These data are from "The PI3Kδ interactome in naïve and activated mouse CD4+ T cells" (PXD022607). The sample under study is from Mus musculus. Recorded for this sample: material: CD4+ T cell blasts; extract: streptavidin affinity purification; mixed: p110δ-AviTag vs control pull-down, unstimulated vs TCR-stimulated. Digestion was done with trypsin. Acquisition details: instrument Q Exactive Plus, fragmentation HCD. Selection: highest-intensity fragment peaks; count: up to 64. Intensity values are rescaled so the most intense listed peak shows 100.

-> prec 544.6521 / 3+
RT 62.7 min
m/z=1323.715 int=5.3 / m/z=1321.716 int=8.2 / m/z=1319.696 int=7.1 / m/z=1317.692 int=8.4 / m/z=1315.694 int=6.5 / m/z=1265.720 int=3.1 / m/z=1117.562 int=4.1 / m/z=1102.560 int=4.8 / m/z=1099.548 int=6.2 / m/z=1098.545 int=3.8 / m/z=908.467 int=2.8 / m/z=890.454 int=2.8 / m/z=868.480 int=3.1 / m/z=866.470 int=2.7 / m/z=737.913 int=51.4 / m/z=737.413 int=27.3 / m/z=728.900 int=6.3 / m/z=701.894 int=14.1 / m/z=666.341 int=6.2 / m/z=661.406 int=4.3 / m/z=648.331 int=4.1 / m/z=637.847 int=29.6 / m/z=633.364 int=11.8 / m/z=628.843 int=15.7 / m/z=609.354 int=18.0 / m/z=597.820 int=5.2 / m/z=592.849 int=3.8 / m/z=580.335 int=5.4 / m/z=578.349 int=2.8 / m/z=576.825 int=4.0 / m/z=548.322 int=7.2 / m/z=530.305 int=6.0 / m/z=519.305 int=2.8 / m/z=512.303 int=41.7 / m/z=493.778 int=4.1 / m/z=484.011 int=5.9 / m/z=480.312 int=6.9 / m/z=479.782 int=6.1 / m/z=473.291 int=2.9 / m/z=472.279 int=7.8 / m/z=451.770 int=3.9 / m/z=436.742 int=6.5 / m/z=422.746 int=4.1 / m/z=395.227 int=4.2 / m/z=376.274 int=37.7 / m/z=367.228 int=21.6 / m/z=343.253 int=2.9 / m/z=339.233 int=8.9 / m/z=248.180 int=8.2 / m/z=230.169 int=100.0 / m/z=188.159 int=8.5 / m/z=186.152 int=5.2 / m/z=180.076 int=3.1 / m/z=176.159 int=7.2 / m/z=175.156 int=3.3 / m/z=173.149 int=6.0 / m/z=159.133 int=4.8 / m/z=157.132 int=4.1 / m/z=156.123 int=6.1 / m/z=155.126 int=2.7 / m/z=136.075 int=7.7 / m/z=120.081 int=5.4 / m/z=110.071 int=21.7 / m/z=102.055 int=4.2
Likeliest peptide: unidentified
Neutral mass: 1630.934 Da